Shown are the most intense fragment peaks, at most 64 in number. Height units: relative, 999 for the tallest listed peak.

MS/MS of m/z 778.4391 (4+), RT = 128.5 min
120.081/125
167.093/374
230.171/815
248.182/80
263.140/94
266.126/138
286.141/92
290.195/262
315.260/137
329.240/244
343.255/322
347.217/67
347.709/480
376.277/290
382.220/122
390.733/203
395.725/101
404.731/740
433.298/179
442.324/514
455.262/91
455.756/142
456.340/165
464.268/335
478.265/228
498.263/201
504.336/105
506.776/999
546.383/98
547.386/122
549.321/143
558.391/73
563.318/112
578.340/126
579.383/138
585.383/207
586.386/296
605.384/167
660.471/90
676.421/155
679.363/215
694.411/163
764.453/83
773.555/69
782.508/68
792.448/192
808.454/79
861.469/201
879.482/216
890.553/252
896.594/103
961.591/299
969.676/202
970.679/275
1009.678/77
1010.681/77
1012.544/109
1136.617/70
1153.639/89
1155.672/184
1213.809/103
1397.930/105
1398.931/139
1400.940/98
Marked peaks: y1 (376.277); y2 (504.336); y3 (605.384); y4 (676.421); y6 (890.553); y7 (961.591); y8 (1155.672); y8^2+ (578.340); b1 (329.240); b2 (442.324); b3 (579.383); b3^2+ (290.195); b4 (694.411); b4^2+ (347.709); b5 (808.454); b5^2+ (404.731); b6^2+ (478.265); b7 (1012.544); b7^2+ (506.776); b8^2+ (563.318); b5-H2O^2+ (395.725); b7-NH3^2+ (498.263); int(H[Carbamidomethyl]A) (266.126); int(VEG) (286.141); F immonium (120.081); whole tag (230.171)
Peptide matches:
1) [TMT6plex]-VIHDNFGIVEGLMTTVH[Carbamidomethyl]AITATQK[TMT6plex] (90%)
Share of listed intensity explained: 55%
Neutral mass: 3109.727 Da

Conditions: organism=Mus musculus. Recorded for this sample: material: spinal cord, Triton X-100 insoluble fraction; extract: 0.5% Triton X-100 insoluble fraction. Proteins were cut into peptides with trypsin. Tandem mass spectra were obtained on Orbitrap Fusion Lumos.